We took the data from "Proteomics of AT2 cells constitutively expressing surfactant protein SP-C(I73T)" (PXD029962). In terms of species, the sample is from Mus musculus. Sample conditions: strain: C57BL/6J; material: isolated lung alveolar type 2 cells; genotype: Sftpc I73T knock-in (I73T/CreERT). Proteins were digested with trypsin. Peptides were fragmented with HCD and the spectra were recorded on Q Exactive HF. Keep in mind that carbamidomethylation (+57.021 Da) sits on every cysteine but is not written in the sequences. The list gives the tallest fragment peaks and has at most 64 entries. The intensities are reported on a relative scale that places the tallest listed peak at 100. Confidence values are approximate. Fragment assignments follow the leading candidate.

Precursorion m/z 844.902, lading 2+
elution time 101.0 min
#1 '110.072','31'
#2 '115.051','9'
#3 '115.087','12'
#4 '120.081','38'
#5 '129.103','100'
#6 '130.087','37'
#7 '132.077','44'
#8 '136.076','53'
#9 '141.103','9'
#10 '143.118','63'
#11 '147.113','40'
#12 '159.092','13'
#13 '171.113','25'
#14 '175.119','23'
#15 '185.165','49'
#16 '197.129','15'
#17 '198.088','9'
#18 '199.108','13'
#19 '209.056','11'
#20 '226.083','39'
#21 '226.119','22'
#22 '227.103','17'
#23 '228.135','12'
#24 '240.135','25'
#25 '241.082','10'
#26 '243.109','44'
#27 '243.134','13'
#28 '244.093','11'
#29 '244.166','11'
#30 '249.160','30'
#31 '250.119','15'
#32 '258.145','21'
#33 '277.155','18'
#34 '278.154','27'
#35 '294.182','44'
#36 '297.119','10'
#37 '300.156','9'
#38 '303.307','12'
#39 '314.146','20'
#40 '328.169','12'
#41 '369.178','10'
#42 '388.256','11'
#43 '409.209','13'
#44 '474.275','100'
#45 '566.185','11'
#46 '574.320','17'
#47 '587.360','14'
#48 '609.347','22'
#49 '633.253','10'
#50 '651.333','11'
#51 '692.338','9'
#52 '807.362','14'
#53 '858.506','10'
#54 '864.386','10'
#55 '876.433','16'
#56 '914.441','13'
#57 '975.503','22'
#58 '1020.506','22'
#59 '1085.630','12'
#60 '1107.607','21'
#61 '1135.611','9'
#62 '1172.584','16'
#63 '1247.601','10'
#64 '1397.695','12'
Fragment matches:
- 147.113: y1
- 278.154: y2
- 474.275: y4
- 587.360: y5
- 876.433: y7
- 975.503: y8
- 243.109: b2
- 314.146: b3
- 129.103: y1-H2O
- 130.087: y1-NH3
- 226.083: b2-NH3
- 297.119: b3-NH3
- 244.093: int(ADG)
- 328.169: int(PVM)
Suggested sequence: NQADGDIVCELPVMK 0.99
Modifications: only the fixed ones; Formula: C70H117N19O25S2; Calculated monoisotopic mass: 1687.7909 Da; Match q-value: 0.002; Protein: Oxygen-regulated protein 1 (Rp1, A0A140LHJ6); Organism: Mus musculus; Stretches of unproven order: N1-Q2, D4-I7, C9-E10, P12-V13